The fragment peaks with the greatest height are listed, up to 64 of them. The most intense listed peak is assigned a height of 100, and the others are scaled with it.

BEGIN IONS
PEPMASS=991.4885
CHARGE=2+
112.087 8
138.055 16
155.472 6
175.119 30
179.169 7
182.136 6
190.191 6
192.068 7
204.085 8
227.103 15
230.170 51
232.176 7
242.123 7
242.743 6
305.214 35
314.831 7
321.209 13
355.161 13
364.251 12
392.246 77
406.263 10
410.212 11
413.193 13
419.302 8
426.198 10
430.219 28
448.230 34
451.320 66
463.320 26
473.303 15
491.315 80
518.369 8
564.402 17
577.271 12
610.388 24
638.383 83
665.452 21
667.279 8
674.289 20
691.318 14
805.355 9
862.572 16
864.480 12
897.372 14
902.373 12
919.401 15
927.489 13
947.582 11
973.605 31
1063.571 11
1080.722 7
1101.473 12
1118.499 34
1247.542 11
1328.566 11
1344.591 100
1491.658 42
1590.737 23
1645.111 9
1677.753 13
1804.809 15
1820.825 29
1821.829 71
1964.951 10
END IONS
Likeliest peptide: [+304.2071]-SVFPEQANNNEW[+15.9949]AR [0.75] / something unlisted [0.25]
Precursor neutral mass: 1980.962 Da
Annotated peaks: {"y11": 1344.591, "b3": 638.383, "b2": 491.315, "b1": 392.246, "y12": 1491.658, "whole tag": 305.214, "y3": 448.230, "y9": 1118.499, "y1": 175.119, "y3-H2O": 430.219, "a2": 463.320, "a3": 610.388, "y13": 1590.737, "y5-NH3": 674.289, "y7": 919.401, "b2-H2O": 473.303, "int PE": 227.103, "y5": 691.318, "int PEQ": 355.161, "y4": 577.271, "a1": 364.251, "y9-NH3": 1101.473, "y7-NH3": 902.373, "b5": 864.480, "b7": 1063.571, "y10": 1247.542, "int PEQA": 426.198, "y6": 805.355, "immonium R-NH3": 112.087}

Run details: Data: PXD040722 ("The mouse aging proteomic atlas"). Sample species: Mus musculus. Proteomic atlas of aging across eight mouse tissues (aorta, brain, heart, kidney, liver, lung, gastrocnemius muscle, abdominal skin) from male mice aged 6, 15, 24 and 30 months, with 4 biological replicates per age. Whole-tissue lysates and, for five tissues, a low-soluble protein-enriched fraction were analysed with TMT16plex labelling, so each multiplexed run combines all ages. Sample conditions: strain: C57BL/6J; genotype: wild type; mixed in run: ages 6, 15, 24 and 30 months. Proteins were cut into peptides with trypsin. The mass spectrometer was Orbitrap Fusion Lumos.